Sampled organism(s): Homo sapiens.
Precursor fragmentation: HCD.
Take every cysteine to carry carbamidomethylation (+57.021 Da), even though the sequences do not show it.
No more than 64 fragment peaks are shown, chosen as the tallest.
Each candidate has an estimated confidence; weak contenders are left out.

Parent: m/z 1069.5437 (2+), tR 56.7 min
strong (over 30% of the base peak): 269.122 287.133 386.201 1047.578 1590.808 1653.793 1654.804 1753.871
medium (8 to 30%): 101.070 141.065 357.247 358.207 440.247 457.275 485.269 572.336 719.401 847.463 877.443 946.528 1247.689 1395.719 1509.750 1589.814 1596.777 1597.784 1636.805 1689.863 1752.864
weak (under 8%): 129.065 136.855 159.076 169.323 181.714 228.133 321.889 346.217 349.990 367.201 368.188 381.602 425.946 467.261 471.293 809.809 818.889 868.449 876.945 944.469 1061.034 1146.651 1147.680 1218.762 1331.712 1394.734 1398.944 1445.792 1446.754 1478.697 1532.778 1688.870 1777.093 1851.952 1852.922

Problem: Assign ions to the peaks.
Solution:
* 1654.804 = y15+ isotope
* 386.201 = b4+
* 287.133 = b3+
* 1653.793 = y15+
* 269.122 = b3-H2O+
* 1590.808 = y15-CH4SO+ isotope
* 1753.871 = y16+ isotope
* 1047.578 = y9+
* 1589.814 = y15-CH4SO+
* 485.269 = b5+
* 1752.864 = y16+
* 847.463 = y7+
* 357.247 = y3+
* 101.070 = immonium Q
* 1597.784 = y14+ isotope
* 1247.689 = y11+
* 358.207 = a4+
* 1596.777 = y14+
* 141.065 = b2-H2O+
* 457.275 = a5+
* 572.336 = y5+
* 1509.750 = y13+
* 719.401 = y6+
* 946.528 = y8+
* 877.443 = y16++ isotope
* 471.293 = y4+
* 1532.778 = y14-CH4SO+
* 1061.034 = precursor-NH3++
* 1146.651 = y10+
* 368.188 = b4-H2O+
* 1688.870 = y16-CH4SO+
* 228.133 = internal QV
* 1851.952 = y17+
* 467.261 = b5-H2O+
* 876.945 = y16++
* 1394.734 = y12+
* 159.076 = b2+
* 818.889 = y15-NH3++

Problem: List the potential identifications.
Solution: GTQVVGSDM[Oxidation]TVTVQFTNPLK
How sure: near certain

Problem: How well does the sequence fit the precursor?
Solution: We calculate m/z 1069.5435, so the error is +0.2 ppm.

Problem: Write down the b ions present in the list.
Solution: b2, b3, b4 and b5.

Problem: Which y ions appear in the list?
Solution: y3, y4, y5, y6, y7, y8, y9, y10, y11, y12, y13, y14, y15, y16 and y17.

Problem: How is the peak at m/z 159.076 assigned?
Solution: m/z: 159.076 | Ion: b2+ | Description: the first 2 residues (GT), charge 1+